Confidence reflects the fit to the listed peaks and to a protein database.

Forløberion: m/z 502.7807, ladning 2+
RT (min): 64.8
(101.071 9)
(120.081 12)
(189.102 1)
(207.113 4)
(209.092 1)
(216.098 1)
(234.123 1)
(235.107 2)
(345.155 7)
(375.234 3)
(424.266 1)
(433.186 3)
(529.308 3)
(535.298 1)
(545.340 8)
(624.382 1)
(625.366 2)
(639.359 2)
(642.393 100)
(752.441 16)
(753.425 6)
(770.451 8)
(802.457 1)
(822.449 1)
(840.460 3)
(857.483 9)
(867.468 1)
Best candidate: FSQPGLRSL
P(correct): 99%
Modified residues: none
From protein: TBC1 domain family member 1 (TBC1D1, Q86TI0)
Organism: Homo sapiens
Order taken from the database: G5-L6, R7-L9
Peak assignments: 375.234 -> y3 | 545.340 -> y5 | 642.393 -> y6 | 770.451 -> y7 | 857.483 -> y8 | 235.107 -> b2 | 624.382 -> y6-H2O | 625.366 -> y6-NH3 | 752.441 -> y7-H2O | 753.425 -> y7-NH3 | 840.460 -> y8-NH3 | 345.155 -> b3-H2O | 207.113 -> a2 | 216.098 -> int SQ | 424.266 -> int PGLR | 101.071 -> imm. Q | 120.081 -> imm. F

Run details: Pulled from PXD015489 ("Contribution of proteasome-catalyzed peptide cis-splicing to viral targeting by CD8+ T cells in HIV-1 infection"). Sample source (organism): Homo sapiens. Sample conditions: strain: CD4.221 HLA-C*03:03 transfectant; material: B cell line cells; treatment: HIV-1 NL4-3 infection; extract: HLA class I-bound peptides (W6/32 immunoprecipitation). Digestion: none; peptides measured without protease treatment. For these measurements the instrument was Orbitrap Fusion Lumos.